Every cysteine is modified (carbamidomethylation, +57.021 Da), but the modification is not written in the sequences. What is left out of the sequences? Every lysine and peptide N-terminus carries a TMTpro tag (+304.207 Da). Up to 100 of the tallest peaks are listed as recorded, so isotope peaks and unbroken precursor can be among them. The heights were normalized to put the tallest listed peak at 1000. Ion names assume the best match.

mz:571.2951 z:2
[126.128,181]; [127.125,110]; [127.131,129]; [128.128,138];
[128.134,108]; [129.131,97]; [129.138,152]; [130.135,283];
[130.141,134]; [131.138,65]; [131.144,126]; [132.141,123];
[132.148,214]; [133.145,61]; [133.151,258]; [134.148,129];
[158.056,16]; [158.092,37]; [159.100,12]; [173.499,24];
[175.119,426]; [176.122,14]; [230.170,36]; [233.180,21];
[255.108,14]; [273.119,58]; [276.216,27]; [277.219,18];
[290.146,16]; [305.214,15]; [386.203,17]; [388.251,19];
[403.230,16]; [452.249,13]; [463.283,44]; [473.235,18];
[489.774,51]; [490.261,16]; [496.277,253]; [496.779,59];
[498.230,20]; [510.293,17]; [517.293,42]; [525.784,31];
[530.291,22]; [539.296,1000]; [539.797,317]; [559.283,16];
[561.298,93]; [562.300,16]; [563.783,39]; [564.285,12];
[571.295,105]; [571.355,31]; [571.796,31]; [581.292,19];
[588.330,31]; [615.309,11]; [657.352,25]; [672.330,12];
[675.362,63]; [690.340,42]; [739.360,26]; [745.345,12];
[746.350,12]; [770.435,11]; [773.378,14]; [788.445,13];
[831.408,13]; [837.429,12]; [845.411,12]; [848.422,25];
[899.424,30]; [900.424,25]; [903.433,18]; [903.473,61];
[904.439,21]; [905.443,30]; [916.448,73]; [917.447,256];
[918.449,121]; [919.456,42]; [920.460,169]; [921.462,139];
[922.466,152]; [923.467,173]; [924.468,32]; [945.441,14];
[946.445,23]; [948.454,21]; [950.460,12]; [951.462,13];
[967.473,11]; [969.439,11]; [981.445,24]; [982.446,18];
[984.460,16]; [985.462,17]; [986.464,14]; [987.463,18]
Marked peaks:
y1 +R 175.12
y2 +D 290.15
y3 +I 403.23
y4 +S 490.26
y5 +A 561.30
y6 +E 690.34
b1 +M(+15.99) 452.25
b2 +E 581.29
b4 +AS 739.36
b6 +ID 967.47
y1-NH3 158.09
y2-NH3 273.12
y3-NH3 386.20
y4-NH3 473.24
y6-H2O 672.33
b2-CH4SO 517.29
b3-CH4SO 588.33
b4-CH4SO 675.36
b5-CH4SO 788.45
b6-CH4SO 903.47
prec-CH4SO++ 539.30
prec++ 571.30
cleaved tag 305.21
reporter 126.13
reporter 127.13
reporter 127.13
reporter 128.13
reporter 128.13
reporter 129.13
reporter 129.14
reporter 130.14
reporter 130.14
reporter 131.14
reporter 131.14
reporter 132.14
reporter 132.15
reporter 133.15
reporter 133.15
reporter 134.15
y1 isotope 176.12
prec-CH4SO++ isotope 539.80
y5 isotope 562.30
prec++ isotope 571.80
Candidate peptides:
* M(+15.99)EASIDR (99%)
Matched intensity: 67%; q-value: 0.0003; Protein: Guanine nucleotide-binding protein subunit gamma (Gng2, A6KKL4); Species: Rattus norvegicus; Precursor neutral mass: 1140.576 Da; Residues the ladder does not order: none

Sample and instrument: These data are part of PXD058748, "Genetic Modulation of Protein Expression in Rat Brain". Sample source (organism): Rattus norvegicus. Sample conditions: material: whole brain. Enzymatic digestion was performed using trypsin. Spectra were acquired by HCD fragmentation; the instrument was Orbitrap Fusion.